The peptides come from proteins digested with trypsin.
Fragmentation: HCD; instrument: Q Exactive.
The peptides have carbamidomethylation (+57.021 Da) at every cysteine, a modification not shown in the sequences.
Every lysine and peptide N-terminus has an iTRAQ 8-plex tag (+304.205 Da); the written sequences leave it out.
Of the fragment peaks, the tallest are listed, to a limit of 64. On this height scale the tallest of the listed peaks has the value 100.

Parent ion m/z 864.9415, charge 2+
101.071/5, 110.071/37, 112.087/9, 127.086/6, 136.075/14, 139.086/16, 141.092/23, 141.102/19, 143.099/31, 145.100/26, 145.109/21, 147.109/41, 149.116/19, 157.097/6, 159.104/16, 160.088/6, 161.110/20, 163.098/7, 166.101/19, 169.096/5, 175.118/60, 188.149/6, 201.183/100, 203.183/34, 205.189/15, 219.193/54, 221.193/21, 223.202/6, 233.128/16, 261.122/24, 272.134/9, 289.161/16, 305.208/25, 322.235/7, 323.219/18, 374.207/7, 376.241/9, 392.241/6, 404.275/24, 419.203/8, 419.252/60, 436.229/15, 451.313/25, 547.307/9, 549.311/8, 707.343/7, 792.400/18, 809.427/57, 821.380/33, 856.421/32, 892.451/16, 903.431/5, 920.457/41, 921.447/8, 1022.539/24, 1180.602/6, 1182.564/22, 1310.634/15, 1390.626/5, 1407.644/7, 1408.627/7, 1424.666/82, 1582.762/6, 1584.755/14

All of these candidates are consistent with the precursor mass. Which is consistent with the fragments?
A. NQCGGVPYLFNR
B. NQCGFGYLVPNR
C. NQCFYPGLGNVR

The answer is NQCGGVPYLFNR, option A. How many b and y ions does each candidate match? 13 for A, 8 for B and 7 for C.

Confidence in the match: 99%
Fragment ions: 175.118 = y1 +R | 289.161 = y2 +N | 436.229 = y3 +F | 549.311 = y4 +L | 809.427 = y6 +PY | 1022.539 = y9 +GGV | 1182.564 = y10 +C | 1310.634 = y11 +Q | 419.252 = b1 +N | 547.307 = b2 +Q | 707.343 = b3 +C | 821.380 = b5 +GG | 920.457 = b6 +V | 272.134 = y2-17 | 419.203 = y3-17 | 792.400 = y6-17 | 903.431 = b6-17 | 856.421 = precursor-17^2 | 374.207 = int(PYL) | 101.071 = imm Q | 112.087 = imm R-17 | 136.075 = imm Y